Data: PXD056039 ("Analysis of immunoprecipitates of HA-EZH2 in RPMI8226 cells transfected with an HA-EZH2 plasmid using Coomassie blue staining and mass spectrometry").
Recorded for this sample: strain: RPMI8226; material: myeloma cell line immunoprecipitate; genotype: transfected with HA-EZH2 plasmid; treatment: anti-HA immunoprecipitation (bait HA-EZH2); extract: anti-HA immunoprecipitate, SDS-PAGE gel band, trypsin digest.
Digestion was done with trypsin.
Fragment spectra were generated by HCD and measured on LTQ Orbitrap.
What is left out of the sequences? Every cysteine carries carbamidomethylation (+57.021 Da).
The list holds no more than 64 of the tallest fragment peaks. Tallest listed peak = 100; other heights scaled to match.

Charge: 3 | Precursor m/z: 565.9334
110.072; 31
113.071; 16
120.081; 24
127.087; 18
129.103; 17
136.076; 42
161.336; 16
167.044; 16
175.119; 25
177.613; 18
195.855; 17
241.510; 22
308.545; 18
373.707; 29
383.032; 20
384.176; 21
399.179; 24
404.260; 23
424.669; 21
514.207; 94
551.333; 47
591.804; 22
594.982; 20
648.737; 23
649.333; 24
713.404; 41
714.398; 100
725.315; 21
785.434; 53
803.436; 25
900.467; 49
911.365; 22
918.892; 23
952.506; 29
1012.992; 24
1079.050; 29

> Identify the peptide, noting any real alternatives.
HFNDPNADAYFTKR
How sure: almost certain

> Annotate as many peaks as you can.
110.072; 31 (imm H)
113.071; 16 (?)
120.081; 24 (imm F)
127.087; 18 (?)
129.103; 17 (?)
136.076; 42 (imm Y)
161.336; 16 (?)
167.044; 16 (?)
175.119; 25 (y1+)
177.613; 18 (?)
195.855; 17 (?)
241.510; 22 (?)
308.545; 18 (?)
373.707; 29 (?)
383.032; 20 (?)
384.176; 21 (?)
399.179; 24 (b3+)
404.260; 23 (y3+)
424.669; 21 (?)
514.207; 94 (b4+)
551.333; 47 (y4+)
591.804; 22 (y10++)
594.982; 20 (?)
648.737; 23 (?)
649.333; 24 (?)
713.404; 41 (?)
714.398; 100 (y5+)
725.315; 21 (b6+)
785.434; 53 (y6+)
803.436; 25 (?)
900.467; 49 (y7+)
911.365; 22 (b8+)
918.892; 23 (?)
952.506; 29 (?)
1012.992; 24 (?)
1079.050; 29 (?)

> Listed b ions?
b3, b4, b6 and b8.